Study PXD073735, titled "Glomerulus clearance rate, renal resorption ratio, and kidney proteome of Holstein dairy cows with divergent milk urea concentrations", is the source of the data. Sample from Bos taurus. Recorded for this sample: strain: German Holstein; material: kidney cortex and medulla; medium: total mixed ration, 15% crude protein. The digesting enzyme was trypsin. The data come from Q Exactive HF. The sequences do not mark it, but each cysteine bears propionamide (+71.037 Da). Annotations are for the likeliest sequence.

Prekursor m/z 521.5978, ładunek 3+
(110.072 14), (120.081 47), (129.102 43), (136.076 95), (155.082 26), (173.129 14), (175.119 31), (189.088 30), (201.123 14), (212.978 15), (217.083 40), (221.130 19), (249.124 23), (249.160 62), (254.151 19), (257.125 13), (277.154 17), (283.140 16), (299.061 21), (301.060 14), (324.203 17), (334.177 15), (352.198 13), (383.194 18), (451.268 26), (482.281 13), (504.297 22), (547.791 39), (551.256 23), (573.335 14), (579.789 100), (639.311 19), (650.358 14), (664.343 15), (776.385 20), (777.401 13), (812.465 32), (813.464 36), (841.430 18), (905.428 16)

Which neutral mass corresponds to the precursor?
1561.772 Da, i.e. (m/z − 1.00728) × 3.

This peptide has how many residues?
14 residues in total.

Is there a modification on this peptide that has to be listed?
Yes, this peptide has oxidation on M10.

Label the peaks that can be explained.
y1 +R (175.12) | y4 +GLH (482.28) | y6 +FM[+15.9949] (776.39) | y7 +E (905.43) | y10^2 +PGV (579.79) | b2 +LY (277.15) | b3 +G (334.18) | y7-64 (841.43) | y10-64^2 (547.79) | a2 (249.16) | int PG (155.08) | int PGV (254.15) | int GAPG (283.14) | int PGVE (383.19) | immonium H (110.07) | immonium F (120.08) | immonium Y (136.08)

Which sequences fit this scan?
LYGAPGVEFM[+15.9949]GLHR
Confidence: very high

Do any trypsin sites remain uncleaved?
It has none.

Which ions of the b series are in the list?
b2 and b3.

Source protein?
LLGL scribble cell polarity complex component 2 (LLGL2, A0AAA9SWS7), residues 145 to 158.